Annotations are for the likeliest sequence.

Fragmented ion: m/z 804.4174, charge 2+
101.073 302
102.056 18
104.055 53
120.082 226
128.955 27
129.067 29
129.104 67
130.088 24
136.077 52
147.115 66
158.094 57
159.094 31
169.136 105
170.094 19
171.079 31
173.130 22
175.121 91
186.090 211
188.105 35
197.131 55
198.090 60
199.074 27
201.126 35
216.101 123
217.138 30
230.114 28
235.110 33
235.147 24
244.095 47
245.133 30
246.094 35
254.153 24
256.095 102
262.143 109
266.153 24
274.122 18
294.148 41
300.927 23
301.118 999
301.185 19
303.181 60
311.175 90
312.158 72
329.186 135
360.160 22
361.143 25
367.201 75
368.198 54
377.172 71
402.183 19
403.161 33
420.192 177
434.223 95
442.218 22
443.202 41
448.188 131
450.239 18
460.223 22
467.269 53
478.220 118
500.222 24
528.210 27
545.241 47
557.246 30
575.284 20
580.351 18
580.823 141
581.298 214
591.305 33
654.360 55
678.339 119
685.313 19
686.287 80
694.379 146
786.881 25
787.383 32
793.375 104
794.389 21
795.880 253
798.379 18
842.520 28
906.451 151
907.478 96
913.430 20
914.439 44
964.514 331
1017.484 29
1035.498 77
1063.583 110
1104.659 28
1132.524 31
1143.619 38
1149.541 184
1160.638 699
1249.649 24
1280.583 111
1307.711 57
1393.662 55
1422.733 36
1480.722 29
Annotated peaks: a1 (101.073), immonium M (104.055), immonium F (120.082), b1 (129.067), a2 (158.094), PV-CO internal (169.136), y1 (175.121), b2 (186.090), PV internal (197.131), FP internal (245.133), PVG internal (254.153), b3 (301.118), y2 (303.181), DFP internal (360.160), PVGN internal (368.198), a4 (420.192), y3 (434.223), b4 (448.188), PVGNV internal (467.269), b5 (545.241), PVGNVI internal (580.351), y10^2 (580.823), y4 (581.298), y11^2 (654.360), y5 (694.379), b9 (914.439), y8 (964.514), y9 (1063.583), y10-NH3 (1143.619), y10 (1160.638), y11 (1307.711), y12 (1422.733)
Suggested sequence: [+57.0215]-AGDFPVGNVIFMQR (90%)
Mods: carbamidomethylation on the N-terminus | Calculated mass: 1606.7926 Da | Cleavages seen: 11 of 13 | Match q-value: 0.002 | Source protein: VOC family protein (KII88_01870, A0AB35FXA3) | Location: 35-48 | Species: Leuconostoc gelidum | Residues whose order the peaks leave open: G7-V9

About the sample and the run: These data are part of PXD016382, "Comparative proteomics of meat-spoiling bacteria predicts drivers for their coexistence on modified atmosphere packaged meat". The digestion used trypsin. Setup: Q Exactive HF-X, HCD.